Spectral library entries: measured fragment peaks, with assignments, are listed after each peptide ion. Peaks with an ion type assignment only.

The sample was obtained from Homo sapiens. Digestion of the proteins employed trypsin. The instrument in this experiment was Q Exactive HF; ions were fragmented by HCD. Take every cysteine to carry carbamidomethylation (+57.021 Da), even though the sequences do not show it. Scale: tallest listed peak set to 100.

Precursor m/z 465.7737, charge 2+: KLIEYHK
1) 84.081=100 = Imm-K-NH3
2) 129.102=94 = y1-H2O+
3) 110.072=58 = Imm-H
4) 86.097=57 = Imm-L/I
5) 147.113=24 = y1+
6) 689.363=17 = y5+
7) 136.076=17 = Imm-Y
8) 130.087=15 = y1-NH3+
9) 802.445=12 = y6+
10) 457.263=12 = parent-NH3++
11) 84.045=12 = Imm-E-H2O
12) 284.173=10 = y2+
13) 447.236=10 = y3+
14) 101.108=9 = a1+
15) 102.055=7 = Imm-E
16) 266.162=7 = y2-H2O+
17) 576.275=6 = y4+
18) 671.353=4 = y5-H2O+
19) 784.440=4 = b6+
20) 225.159=4 = b2-NH3+
21) 242.186=4 = b2+
22) 543.259=3 = IEYH internal
23) 558.264=3 = y4-H2O+
24) 401.728=3 = y6++
Chance of being right: 99%

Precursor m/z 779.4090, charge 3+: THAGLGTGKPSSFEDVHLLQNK
1) 239.114=100 = b2+
2) 1513.773=48 = y13+
3) 1049.551=44 = y20++
4) 310.151=31 = b3+
5) 757.391=24 = y13++
6) 1014.026=21 = y19++
7) 502.301=19 = y4+
8) 480.260=17 = b5+
9) 928.982=17 = y17++
10) 773.409=17 = parent-H2O+++
11) 261.156=17 = y2+
12) 752.428=16 = y6+
13) 823.445=16 = b9+
14) 920.468=15 = y17-NH3++
15) 367.174=15 = b4+
16) 966.518=13 = y8+
17) 615.380=13 = y5+
18) 851.505=13 = y7+
19) 861.417=13 = b17++
20) 1038.523=12 = b20++
21) 1041.039=11 = y20-NH3++
22) 1095.567=11 = y9+
Chance of being right: 99%

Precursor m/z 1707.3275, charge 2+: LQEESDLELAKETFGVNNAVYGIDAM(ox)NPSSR
1) 778.350=100 = y7+
2) 1698.807=76 = parent-NH3++
3) 1226.546=47 = y11+
4) 714.353=46 = y7-CH4SO+
5) 2158.994=46 = y20+ iso1
6) 2029.952=45 = y19+ iso1
7) 1781.836=42 = y17+ iso1
8) 446.236=41 = y4+
9) 2287.094=37 = y21+ iso1
10) 1063.483=37 = y10+
11) 1385.678=34 = b12+
12) 1625.741=34 = y15+ iso1
13) 2358.136=33 = y22+ iso1
14) 893.377=32 = y8+
15) 1780.845=31 = y17+
16) 1624.746=29 = y15+
17) 1325.636=29 = y12+
18) 944.421=27 = b8+
19) 2094.997=25 = y20-CH4SO+ iso1
20) 2028.959=24 = y19+
21) 1675.309=23 = parent-CH4SO++
22) 2158.005=23 = y20+
23) 1128.540=23 = b10+
24) 1634.791=21 = b14+ iso1
25) 999.485=20 = y10-CH4SO+
26) 1561.741=20 = y15-CH4SO+ iso1
27) 1716.833=20 = y17-CH4SO+
28) 560.278=20 = y5+
29) 2636.287=20 = b24+
30) 2294.137=19 = y22-CH4SO+ iso1
31) 1487.736=19 = b13+ iso1
32) 1633.799=19 = b14+
33) 1057.501=19 = b9+
34) 1560.739=19 = y15-CH4SO+
35) 1486.739=17 = b13+
36) 2093.990=16 = y20-CH4SO+
37) 829.381=16 = y8-CH4SO+
38) 2188.112=15 = b20+
39) 1927.915=15 = y18+
40) 2286.098=14 = y21+
41) 1789.916=13 = b16+
42) 1396.661=13 = y13+
43) 2357.129=13 = y22+
44) 1510.693=13 = y14+
45) 1356.685=13 = y25++
46) 815.379=12 = b7+
47) 702.292=11 = b6+
48) 1367.664=11 = b12-H2O+
49) 1616.804=10 = b14-H2O+ iso1
50) 1261.615=9 = y12-CH4SO+
51) 2293.132=9 = y22-CH4SO+
52) 926.406=8 = b8-H2O+
53) 1615.795=8 = b14-H2O+
54) 2351.170=8 = b21+
55) 1903.951=8 = b17+
Chance of being right: 99%

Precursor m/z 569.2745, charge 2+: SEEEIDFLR
1) 86.097=100 = Imm-L/I
2) 120.081=6 = Imm-F
3) 189.087=5 = a2+
4) 550.298=4 = y4+
5) 217.082=4 = b2+
6) 921.471=3 = y7+
7) 175.119=3 = y1+
8) 792.423=3 = y6+
9) 663.382=2 = y5+
10) 84.045=2 = Imm-E-H2O
11) 435.273=2 = y3+
12) 157.108=2 = y1-H2O+
13) 102.055=2 = Imm-E
14) 903.463=1 = y7-H2O+
Chance of being right: 99%

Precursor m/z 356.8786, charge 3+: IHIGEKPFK
1) 86.097=100 = Imm-L/I
2) 129.102=55 = y1-H2O+
3) 84.081=41 = Imm-K-NH3
4) 110.072=35 = Imm-H
5) 251.150=26 = b2+
6) 147.113=20 = y1+
7) 391.234=20 = y3+
8) 120.081=19 = Imm-F
9) 223.155=17 = a2+
10) 478.272=13 = y8++
11) 130.086=12 = y1-NH3+
12) 705.394=12 = y6+
13) 319.184=10 = y8+++
14) 84.045=9 = Imm-E-H2O
15) 294.182=8 = y2+
16) 196.121=6 = y3++
17) 102.055=6 = Imm-E
18) 409.743=4 = y7++
19) 437.213=4 = HIGE internal
20) 364.236=3 = b3+
21) 353.201=3 = y6++
22) 501.317=3 = y4-H2O+
23) 818.471=3 = y7+
24) 519.333=2 = y4+
Chance of being right: 98%

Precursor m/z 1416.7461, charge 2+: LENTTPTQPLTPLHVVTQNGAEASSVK
1) 1948.052=100 = y19+
2) 1137.614=82 = y22++
3) 1636.870=80 = y16+
4) 1408.232=61 = parent-NH3++
5) 2274.222=41 = y22+
6) 1091.535=29 = y11+
7) 1190.601=27 = y12+
8) 1737.912=25 = y17+
9) 541.261=23 = b5-H2O+
10) 1407.738=23 = parent-H2O++
11) 1426.730=21 = y14+
12) 974.530=17 = y19++
13) 1289.671=17 = y13+
14) 491.285=16 = y5+
15) 868.406=16 = b8-NH3+
16) 862.427=15 = y9+
17) 327.168=14 = PTQ internal
18) 420.245=14 = y4+
19) 885.433=14 = b8+
20) 867.424=13 = b8-H2O+
21) 1642.883=13 = b15+
22) 620.328=13 = y6+
23) 1741.953=13 = b16+
24) 1295.690=13 = y25++
25) 559.272=12 = b5+
26) 1129.108=12 = y22-NH3++
27) 1030.050=11 = y20-NH3++
28) 1543.816=11 = b14+
29) 748.382=11 = y8+
30) 1931.027=11 = y19-NH3+
31) 1188.628=10 = y23++ iso1
32) 1196.621=9 = b11+
33) 309.155=8 = PTQ-H2O internal
34) 638.355=8 = PTQPLT internal
35) 990.483=7 = y10+
36) 1930.054=7 = y19-H2O+
37) 333.214=7 = y3+
38) 2257.202=6 = y22-NH3+
39) 2059.093=6 = y20-NH3+
40) 1971.076=6 = b18+
41) 2085.089=6 = b19+
42) 1619.842=5 = y16-NH3+
43) 1188.136=5 = y23++
44) 1178.607=5 = b11-H2O+
45) 2413.253=5 = b23+
46) 531.277=5 = a5+
47) 2177.157=5 = y21+
48) 458.225=5 = b4+
49) 1095.555=5 = b10+
50) 1954.050=5 = b18-NH3+
51) 1238.646=4 = y24++
52) 1618.849=4 = y16-H2O+
53) 2213.134=4 = b21+
54) 739.369=4 = b7-H2O+
55) 357.179=4 = b3+
Chance of being right: 99%